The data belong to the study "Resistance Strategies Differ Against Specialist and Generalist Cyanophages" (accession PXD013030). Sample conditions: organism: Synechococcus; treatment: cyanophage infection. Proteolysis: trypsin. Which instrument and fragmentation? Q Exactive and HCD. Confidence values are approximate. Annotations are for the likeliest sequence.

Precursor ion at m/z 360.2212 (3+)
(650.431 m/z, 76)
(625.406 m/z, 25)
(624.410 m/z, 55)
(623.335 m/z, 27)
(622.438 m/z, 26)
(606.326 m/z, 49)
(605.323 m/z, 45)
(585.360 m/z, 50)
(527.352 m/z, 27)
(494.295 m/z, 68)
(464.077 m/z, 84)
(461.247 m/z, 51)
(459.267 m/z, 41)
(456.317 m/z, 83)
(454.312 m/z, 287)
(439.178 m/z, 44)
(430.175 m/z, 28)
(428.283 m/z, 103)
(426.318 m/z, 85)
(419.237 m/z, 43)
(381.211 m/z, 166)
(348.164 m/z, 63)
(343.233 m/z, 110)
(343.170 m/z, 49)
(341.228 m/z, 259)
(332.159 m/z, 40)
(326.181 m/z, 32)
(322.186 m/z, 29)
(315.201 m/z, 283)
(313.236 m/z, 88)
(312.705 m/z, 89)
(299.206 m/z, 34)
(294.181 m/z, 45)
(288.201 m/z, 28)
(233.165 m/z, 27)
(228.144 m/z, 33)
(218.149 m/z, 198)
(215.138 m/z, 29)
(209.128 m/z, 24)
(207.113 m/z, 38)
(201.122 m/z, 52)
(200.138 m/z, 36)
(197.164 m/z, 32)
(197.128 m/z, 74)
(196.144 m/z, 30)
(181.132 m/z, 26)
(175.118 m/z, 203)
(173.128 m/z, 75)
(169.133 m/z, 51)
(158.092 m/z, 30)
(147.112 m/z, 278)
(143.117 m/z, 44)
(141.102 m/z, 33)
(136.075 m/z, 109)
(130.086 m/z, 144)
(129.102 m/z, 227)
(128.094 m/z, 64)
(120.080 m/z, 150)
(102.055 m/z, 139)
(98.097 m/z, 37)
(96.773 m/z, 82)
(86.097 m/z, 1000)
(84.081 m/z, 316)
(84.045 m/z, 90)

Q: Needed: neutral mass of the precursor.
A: The calculation (m/z − 1.00728) × 3 returns 1077.642 Da.

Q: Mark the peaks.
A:
imm(L/I)	86.097
imm(K-NH3)	84.081
y1	147.112
y1-H2O	129.102
y2	218.149
y3	381.211
y1-NH3	130.086
imm(E)	102.055
b3	343.233
imm(Y)	136.075
imm(E-H2O)	84.045
b4	456.317
y4	494.295
y2-NH3	201.122
b5	585.360
y5-H2O	605.323
y2-H2O	200.138
y5	623.335

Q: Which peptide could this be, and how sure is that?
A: KTILEIYAK
Estimated probability: 99%

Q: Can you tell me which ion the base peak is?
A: Identity of m/z 86.097: imm(L/I) - the immonium ion of leucine or isoleucine.